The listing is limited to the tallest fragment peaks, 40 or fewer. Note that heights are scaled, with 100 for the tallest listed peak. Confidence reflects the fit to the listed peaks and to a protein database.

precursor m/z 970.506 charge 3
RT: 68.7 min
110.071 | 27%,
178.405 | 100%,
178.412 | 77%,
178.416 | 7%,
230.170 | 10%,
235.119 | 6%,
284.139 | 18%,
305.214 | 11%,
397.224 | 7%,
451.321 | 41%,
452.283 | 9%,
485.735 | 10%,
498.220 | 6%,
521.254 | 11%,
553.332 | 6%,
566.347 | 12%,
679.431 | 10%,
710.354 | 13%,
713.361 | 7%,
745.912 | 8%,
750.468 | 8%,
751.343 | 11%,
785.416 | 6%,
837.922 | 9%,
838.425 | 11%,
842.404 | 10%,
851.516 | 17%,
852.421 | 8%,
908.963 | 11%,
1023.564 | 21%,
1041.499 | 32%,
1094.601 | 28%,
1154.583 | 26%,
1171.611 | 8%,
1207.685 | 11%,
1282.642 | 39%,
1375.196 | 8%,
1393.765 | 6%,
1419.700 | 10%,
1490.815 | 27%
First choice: [TMTpro]-FTC[Carbamidomethyl]EQALQHPWIAGDTALDK[TMTpro] - 99%
Mods: a TMTpro tag on the N-terminus, carbamidomethylation on C3 and a TMTpro tag on K20
Chemical formula: C118[13C]14H203N29[15N]4O38S
Calculated monoisotopic mass: 2908.5039 Da
Intensity explained: 58%
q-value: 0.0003
Protein: Calcium/calmodulin-dependent protein kinase type 1 (CAMK1, Q14012)
Protein positions: 265-284
Neutral mass: 2908.496 Da
Peak assignments: 110.07 Imm-H; 235.12 int HP; 284.14 int PW; 305.21 tag ion; 397.22 int PWI; 451.32 y1; 452.28 b1; 553.33 b2; 566.35 y2; 679.43 y3; 710.35 b9^2; 713.36 b3; 745.91 y11^2; 750.47 y4; 842.40 b4; 851.52 y5; 1023.56 y7; 1041.50 b6; 1094.60 y8; 1154.58 b7; 1207.69 y9; 1282.64 b8; 1393.77 y10; 1419.70 b9; 1490.82 y11

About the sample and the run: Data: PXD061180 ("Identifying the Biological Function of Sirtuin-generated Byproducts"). The sample was taken from Homo sapiens. Experimental condition: strain: HCT116; material: cell lysate; extract: soluble fraction after 48-58 °C heat gradient; multiplexed treatments: water control, O-acetyl-ADP-ribose, ADP-ribose, nicotinamide, NAD, AMP (1 mM each). The protease used was trypsin. Mass spectrometer: Orbitrap Fusion Lumos. Fragmentation method: HCD.